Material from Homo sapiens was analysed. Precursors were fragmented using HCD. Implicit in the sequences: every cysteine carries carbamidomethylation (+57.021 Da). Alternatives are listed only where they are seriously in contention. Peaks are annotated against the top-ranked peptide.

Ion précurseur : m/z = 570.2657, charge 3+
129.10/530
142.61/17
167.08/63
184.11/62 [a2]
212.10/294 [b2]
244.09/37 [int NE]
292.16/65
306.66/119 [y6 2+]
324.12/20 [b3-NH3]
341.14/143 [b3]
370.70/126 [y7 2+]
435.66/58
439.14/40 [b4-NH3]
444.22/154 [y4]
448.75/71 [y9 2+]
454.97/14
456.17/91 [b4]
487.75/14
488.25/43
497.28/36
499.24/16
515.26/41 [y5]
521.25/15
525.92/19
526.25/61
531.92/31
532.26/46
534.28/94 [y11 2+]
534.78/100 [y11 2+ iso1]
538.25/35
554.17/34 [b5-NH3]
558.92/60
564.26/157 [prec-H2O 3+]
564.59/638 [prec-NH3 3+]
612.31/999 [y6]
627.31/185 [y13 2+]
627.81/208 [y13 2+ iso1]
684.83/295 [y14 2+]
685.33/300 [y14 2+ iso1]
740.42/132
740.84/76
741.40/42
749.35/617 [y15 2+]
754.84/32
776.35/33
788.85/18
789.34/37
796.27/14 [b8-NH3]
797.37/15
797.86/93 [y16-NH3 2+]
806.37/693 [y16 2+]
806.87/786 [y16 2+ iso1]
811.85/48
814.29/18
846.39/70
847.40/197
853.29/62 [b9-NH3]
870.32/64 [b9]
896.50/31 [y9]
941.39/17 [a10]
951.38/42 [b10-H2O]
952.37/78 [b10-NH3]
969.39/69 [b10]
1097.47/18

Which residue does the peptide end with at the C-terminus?
D = aspartate.

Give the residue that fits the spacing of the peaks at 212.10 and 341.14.
They sit 129.04 apart, and that matches glutamate (E) (residue mass 129.04).

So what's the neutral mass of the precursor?
Subtract 1.00728 from the m/z and multiply the result by 3: 1707.775 Da.

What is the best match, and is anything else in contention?
PNEDDAGNGVKPAPGRD
P(correct): 99%

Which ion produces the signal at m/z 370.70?
Identity of m/z 370.70: y7 2+ - the last 7 residues (KPAPGRD), charge 2+.

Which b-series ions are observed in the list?
b2, b3, b4, b9 and b10.

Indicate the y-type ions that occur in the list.
y4, y5, y6, y7, y9, y11, y13, y14, y15 and y16.

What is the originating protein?
C-Jun-amino-terminal kinase-interacting protein 3 (MAPK8IP3, Q9UPT6), residues 720 to 736.